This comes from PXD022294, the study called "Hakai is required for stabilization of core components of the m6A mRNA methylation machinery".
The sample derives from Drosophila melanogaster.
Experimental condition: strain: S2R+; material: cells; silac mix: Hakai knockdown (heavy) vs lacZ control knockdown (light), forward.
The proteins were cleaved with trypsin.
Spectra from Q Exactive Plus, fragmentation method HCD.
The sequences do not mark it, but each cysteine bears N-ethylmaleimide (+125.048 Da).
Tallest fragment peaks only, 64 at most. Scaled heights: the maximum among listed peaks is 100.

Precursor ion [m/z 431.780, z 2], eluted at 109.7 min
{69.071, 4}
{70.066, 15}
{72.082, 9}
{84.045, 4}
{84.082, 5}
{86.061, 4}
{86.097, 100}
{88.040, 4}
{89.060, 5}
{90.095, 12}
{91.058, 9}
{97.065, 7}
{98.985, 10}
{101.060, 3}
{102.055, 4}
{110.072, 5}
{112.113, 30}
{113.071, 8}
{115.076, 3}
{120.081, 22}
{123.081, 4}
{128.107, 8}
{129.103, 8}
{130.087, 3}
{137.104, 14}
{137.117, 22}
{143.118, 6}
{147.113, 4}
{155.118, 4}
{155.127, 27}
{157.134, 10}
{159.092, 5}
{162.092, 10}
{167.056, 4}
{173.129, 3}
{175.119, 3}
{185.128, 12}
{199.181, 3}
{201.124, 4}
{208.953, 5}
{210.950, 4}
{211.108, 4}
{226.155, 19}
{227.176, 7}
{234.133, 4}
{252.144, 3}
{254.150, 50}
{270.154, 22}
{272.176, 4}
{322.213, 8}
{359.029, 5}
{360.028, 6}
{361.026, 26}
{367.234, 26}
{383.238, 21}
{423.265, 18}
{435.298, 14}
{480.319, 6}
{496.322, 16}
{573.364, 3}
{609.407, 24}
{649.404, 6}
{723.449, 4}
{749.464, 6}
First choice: SR(+10)LDLLK(+8) (60%); alternatively SR(+10)LLDLK(+8) (10%); alternatively none of these (30%)
Peaks accounted for, assuming the first: 155.127 y(1); 496.322 y(4); 609.407 y(5); 254.150 b(2); 367.234 b(3); 137.117 y(1)-18; 226.155 a(2); 423.265 prec-17^2+; 86.097 immonium L/I; 88.040 immonium D